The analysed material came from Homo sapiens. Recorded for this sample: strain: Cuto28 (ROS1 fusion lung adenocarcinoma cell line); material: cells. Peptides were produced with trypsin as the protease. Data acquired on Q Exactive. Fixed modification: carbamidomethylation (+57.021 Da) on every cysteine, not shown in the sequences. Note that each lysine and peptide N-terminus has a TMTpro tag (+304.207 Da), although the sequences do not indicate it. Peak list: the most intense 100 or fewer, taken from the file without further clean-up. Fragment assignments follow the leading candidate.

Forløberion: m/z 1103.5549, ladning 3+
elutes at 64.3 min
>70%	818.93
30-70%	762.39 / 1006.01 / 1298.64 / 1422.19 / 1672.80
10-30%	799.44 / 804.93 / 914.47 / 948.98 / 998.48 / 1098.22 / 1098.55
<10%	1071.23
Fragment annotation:
* 799.44 = y7
* 914.47 = y8 +D
* 1298.64 = y12
* 1672.80 = y15 +PYN
* 762.39 = b7^2
* 818.93 = b8^2 +L
* 948.98 = b10^2 +PY
* 1006.01 = b11^2 +N
* 1422.19 = b19^2
Match: VKEEGY[Phospho]ELPYNPATDDYAVPPPR (fairly confident)
Modified residues: phosphorylation on Y6; Elemental formula: C135[13C]14H225N30[15N]4O48P; Bonds covered: 7 of 22; Protein: Docking protein 1 (DOK1, Q99704); Precursor neutral mass: 3307.643 Da; Order not shown by the fragments: V1-E7, P9-Y10, P12-D15, Y17-V19, P20-R23